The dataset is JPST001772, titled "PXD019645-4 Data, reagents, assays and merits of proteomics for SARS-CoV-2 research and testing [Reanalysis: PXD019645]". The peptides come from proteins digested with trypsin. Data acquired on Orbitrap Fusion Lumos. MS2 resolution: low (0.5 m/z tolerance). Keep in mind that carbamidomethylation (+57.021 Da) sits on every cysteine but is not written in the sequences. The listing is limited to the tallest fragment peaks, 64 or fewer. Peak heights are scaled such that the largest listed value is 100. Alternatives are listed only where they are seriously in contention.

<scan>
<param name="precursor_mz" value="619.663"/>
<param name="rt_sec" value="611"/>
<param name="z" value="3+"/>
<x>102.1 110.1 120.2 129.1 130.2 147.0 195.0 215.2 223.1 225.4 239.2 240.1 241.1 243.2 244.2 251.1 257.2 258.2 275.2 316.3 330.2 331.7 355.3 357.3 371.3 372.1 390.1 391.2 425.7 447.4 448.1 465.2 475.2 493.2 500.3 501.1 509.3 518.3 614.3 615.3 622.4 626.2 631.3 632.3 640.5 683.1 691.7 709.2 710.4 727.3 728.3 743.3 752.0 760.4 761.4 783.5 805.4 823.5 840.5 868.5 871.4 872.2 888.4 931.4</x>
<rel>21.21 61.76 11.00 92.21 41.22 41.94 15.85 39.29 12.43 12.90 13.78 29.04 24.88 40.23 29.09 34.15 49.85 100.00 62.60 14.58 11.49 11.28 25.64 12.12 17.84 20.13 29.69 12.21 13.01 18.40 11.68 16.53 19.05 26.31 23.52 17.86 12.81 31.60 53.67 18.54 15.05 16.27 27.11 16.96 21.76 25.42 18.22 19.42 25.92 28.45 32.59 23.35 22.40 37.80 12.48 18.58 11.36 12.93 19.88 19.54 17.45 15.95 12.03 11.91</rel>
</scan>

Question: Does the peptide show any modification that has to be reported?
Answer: Negative.

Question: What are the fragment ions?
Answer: 129.1 = y1-H2O; 275.2 = y2; 110.1 = imm(H); 257.2 = y2-H2O; 147.0 = y1; 243.2 = b2; 215.2 = a2; 760.4 = y6; 518.3 = y4; 390.1 = y3; 727.3 = b6; 631.3 = y5; 493.2 = b4; 683.1 = y11²⁺; 500.3 = y4-H2O or y8-H2O²⁺; 840.5 = b7; 465.2 = a4; 622.4 = b5-H2O; 316.3 = y5²⁺; 509.3 = y8²⁺; 761.4 = y6 iso1; 888.4 = y7; 120.2 = imm(F)

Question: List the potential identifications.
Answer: ELLHFSIEQEIKDQK [99%]

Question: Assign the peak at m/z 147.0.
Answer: m/z 147.0 is assigned as y1, that is, the last residue (K), charge 1+.

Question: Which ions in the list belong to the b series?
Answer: b2, b4, b6 and b7.

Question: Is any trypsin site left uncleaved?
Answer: 1, on the C-terminal side of K12.